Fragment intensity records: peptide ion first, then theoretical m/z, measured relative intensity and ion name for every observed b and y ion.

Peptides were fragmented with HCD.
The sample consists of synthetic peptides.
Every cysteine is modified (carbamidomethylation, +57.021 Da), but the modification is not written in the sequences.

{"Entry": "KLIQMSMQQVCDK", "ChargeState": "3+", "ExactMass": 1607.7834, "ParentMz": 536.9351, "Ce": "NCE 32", "masses": [147.113, 242.186, 261.123, 262.140, 307.688, 325.152, 351.204, 355.270, 389.182, 416.725, 422.170, 454.702, 480.754, 483.329, 498.218, 521.239, 544.783, 614.369, 649.297, 701.401, 777.356, 832.442, 908.396, 960.501, 995.428, 1088.559], "heights": [25, 4, 3, 37, 1, 2, 14, 22, 3, 1, 100, 3, 2, 41, 2, 88, 1, 29, 63, 55, 37, 27, 16, 9, 12, 4], "assignment": ["y1", "b2", "y4++", "y2", "b5++", "y5++", "b6++", "b3", "y6++", "b7++", "y3", "y7++", "b8++", "b4", "y8++", "y4", "b9++", "b5", "y5", "b6", "y6", "b7", "y7", "b8", "y8", "b9"]}

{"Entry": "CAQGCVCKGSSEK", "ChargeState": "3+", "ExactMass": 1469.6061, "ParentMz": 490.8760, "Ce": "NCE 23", "masses": [147.113, 232.075, 318.172, 360.134, 398.187, 447.721, 450.219, 507.241, 527.736, 556.247, 577.186, 620.276, 635.336, 655.795, 662.758, 676.254, 795.367, 836.285], "heights": [5, 23, 3, 12, 7, 4, 4, 8, 4, 69, 2, 100, 4, 26, 2, 2, 4, 2], "assignment": ["y1", "b2", "y6++", "b3", "y7++", "y8++", "y4", "y5", "y9++", "y10++", "b5", "y11++", "y6", "y12++", "b12++", "b6", "y7", "b7"]}

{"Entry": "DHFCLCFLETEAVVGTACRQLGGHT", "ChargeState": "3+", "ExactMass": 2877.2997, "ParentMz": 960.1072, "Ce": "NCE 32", "masses": [253.093, 257.124, 314.146, 371.167, 400.162, 484.251, 490.691, 547.233, 550.767, 560.192, 579.278, 611.755, 628.812, 662.278, 673.276, 678.346, 713.865, 726.800, 762.318, 768.411, 828.910, 833.307, 893.431, 928.442, 949.973, 980.375, 999.479, 1023.507, 1093.459, 1100.527, 1103.523, 1157.548, 1160.065, 1222.502, 1240.080, 1256.616, 1283.088, 1313.614, 1355.685, 1426.722, 1523.629], "heights": [100, 10, 4, 13, 42, 5, 6, 11, 2, 19, 11, 9, 10, 9, 13, 5, 7, 4, 6, 5, 8, 15, 5, 10, 6, 16, 10, 4, 16, 8, 11, 37, 6, 7, 9, 18, 3, 8, 6, 4, 3], "assignment": ["b2", "y2", "y3", "y4", "b3", "y5", "b7++", "b8++", "y10++", "b4", "y11++", "b9++", "y12++", "b10++", "b5", "y13++", "y14++", "b11++", "b12++", "y7", "y16++", "b6", "y17++", "y8", "y18++", "b7", "y9", "y19++", "b8", "y10", "y20++", "y11", "y21++", "b9", "y22++", "y12", "b22++", "y23++", "y13", "y14", "b12"]}

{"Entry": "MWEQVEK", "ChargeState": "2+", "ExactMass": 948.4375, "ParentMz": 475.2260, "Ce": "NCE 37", "masses": [147.113, 276.155, 318.127, 375.224, 447.170, 503.282, 575.228, 632.325, 818.404], "heights": [56, 62, 28, 68, 7, 35, 2, 100, 66], "assignment": ["y1", "y2", "b2", "y3", "b3", "y4", "b4", "y5", "y6"]}

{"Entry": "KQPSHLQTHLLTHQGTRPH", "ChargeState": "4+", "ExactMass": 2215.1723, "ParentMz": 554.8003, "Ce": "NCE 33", "masses": [156.077, 253.130, 257.161, 289.656, 348.183, 409.231, 410.227, 416.712, 467.236, 510.278, 523.778, 529.281, 546.966, 567.300, 578.305, 580.320, 585.823, 592.652, 621.663, 642.365, 648.850, 654.013, 655.357, 695.358, 699.373, 763.403, 819.945, 832.417, 888.474, 931.990, 933.465, 1046.549], "heights": [100, 21, 23, 8, 12, 8, 5, 35, 21, 10, 9, 8, 10, 92, 18, 24, 11, 23, 15, 9, 18, 53, 6, 81, 13, 23, 28, 38, 5, 6, 32, 16], "assignment": ["y1", "y2", "b2", "b5++", "y6++", "y3", "b7++", "y7++", "y8++", "y4", "y9++", "b9++", "y14+++", "y5", "b5", "y10++", "b10++", "y15+++", "y16+++", "b11++", "y11++", "y17+++", "b17+++", "y6", "y12++", "y13++", "y14++", "y7", "y15++", "y16++", "y8", "y9"]}

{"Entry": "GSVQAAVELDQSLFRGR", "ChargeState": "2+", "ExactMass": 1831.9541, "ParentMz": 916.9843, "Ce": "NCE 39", "masses": [145.061, 175.119, 232.140, 244.129, 372.188, 443.225, 514.262, 535.310, 546.301, 610.823, 613.330, 648.394, 660.357, 695.875, 731.394, 735.426, 742.373, 795.423, 844.958, 863.485, 978.512, 1091.596, 1220.638, 1319.707, 1390.744, 1445.727, 1461.781], "heights": [9, 57, 53, 28, 26, 13, 23, 8, 39, 11, 12, 10, 18, 14, 34, 14, 10, 19, 8, 100, 11, 16, 20, 13, 11, 10, 11], "assignment": ["b2", "y1", "y2", "b3", "b4", "b5", "b6", "y4", "y9++", "y10++", "b7", "y5", "y11++", "y12++", "y13++", "y6", "b8", "y14++", "y15++", "y7", "y8", "y9", "y10", "y11", "y12", "b14", "y13"]}

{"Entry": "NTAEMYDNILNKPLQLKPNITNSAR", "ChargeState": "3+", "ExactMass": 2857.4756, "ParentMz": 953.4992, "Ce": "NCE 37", "masses": [175.119, 216.098, 246.156, 287.135, 333.188, 416.178, 436.733, 447.231, 500.780, 547.218, 548.279, 621.352, 661.363, 677.894, 710.281, 726.420, 775.406, 790.468, 825.308, 847.489, 872.458, 904.031, 939.351, 960.573, 1000.553, 1017.595, 1052.435, 1075.108, 1113.637, 1156.640, 1222.160, 1241.696, 1286.681, 1322.200, 1354.780, 1451.833, 1579.928, 1693.971, 1807.055], "heights": [7, 56, 2, 15, 3, 20, 1, 3, 2, 3, 9, 1, 4, 2, 1, 13, 6, 7, 1, 4, 100, 7, 1, 1, 22, 3, 1, 3, 15, 3, 3, 8, 1, 1, 5, 51, 4, 4, 3], "assignment": ["y1", "b2", "y2", "b3", "y3", "b4", "y8++", "y4", "y9++", "b5", "y5", "y11++", "y6", "y12++", "b6", "y13++", "y7", "y14++", "b7", "y15++", "y8", "y16++", "b8", "y17++", "y9", "y18++", "b9", "y19++", "y10", "y20++", "y21++", "y11", "y22++", "y23++", "y12", "y13", "y14", "y15", "y16"]}

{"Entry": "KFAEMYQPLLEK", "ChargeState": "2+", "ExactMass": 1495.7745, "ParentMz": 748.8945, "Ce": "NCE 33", "masses": [147.113, 276.155, 347.208, 385.681, 389.239, 449.710, 476.250, 498.236, 502.324, 554.778, 599.376, 607.291, 611.313, 611.320, 675.842, 684.847, 727.435, 770.354, 890.498, 898.413, 995.466, 1021.539, 1108.550, 1150.581, 1221.618, 1221.634, 1350.676, 1368.687], "heights": [23, 23, 9, 2, 29, 12, 6, 8, 4, 1, 100, 12, 1, 1, 1, 1, 6, 13, 18, 34, 2, 16, 13, 14, 42, 42, 4, 20], "assignment": ["y1", "y2", "b3", "b6++", "y3", "b7++", "b4", "b8++", "y4", "b9++", "y5", "b5", "y10++", "b10++", "b11++", "y11++", "y6", "b6", "y7", "b7", "b8", "y8", "b9", "y9", "y10", "b10", "b11", "y11"]}

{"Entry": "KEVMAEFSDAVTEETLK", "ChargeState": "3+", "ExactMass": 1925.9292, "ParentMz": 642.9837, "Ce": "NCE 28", "masses": [147.113, 258.145, 260.197, 357.213, 360.692, 361.245, 410.227, 488.254, 490.287, 519.234, 554.753, 559.291, 619.330, 688.333, 720.377, 819.446, 835.402, 835.403, 890.483, 922.434, 1005.510, 1037.461, 1092.542, 1108.498, 1207.566], "heights": [5, 2, 3, 6, 3, 8, 7, 8, 8, 7, 8, 12, 19, 38, 100, 41, 15, 15, 18, 3, 15, 23, 8, 30, 2], "assignment": ["y1", "b2", "y2", "b3", "y6++", "y3", "y7++", "b4", "y4", "b9++", "b10++", "b5", "y5", "b6", "y6", "y7", "b7", "y15++", "y8", "b8", "y9", "b9", "y10", "b10", "b11"]}

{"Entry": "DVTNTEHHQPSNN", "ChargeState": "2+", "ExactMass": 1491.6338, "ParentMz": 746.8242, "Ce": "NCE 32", "masses": [215.103, 247.104, 431.188, 532.231, 623.776, 639.777, 680.797, 934.401, 1062.460, 1063.455], "heights": [58, 31, 100, 33, 29, 40, 35, 42, 80, 46], "assignment": ["b2", "y2", "y4", "y9++", "b11++", "y11++", "b12++", "b8", "b9", "y9"]}

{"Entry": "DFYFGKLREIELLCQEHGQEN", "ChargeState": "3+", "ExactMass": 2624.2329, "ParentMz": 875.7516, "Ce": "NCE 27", "masses": [133.061, 263.103, 426.166, 584.242, 699.856, 756.398, 812.940, 934.452, 1001.374, 1021.506, 1027.010, 1090.036, 1100.544, 1182.076, 1182.576, 1247.097], "heights": [64, 78, 71, 35, 49, 62, 51, 36, 32, 39, 100, 38, 89, 49, 81, 32], "assignment": ["y1", "b2", "b3", "y5", "b11++", "b12++", "b13++", "y15++", "y8", "b16++", "y17++", "b17++", "y18++", "y19++", "b19++", "b20++"]}

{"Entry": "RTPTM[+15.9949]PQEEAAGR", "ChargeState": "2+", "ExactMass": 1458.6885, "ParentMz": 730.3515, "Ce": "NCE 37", "masses": [175.119, 232.140, 258.156, 374.215, 429.209, 456.257, 503.257, 543.748, 603.292, 632.300, 760.358, 857.411, 957.446, 1086.488], "heights": [84, 17, 39, 100, 12, 13, 65, 13, 27, 9, 9, 100, 12, 14], "assignment": ["y1", "y2", "b2", "y4", "y8++", "b4", "y5", "b9++", "b5", "y6", "y7", "y8", "b8", "b9"]}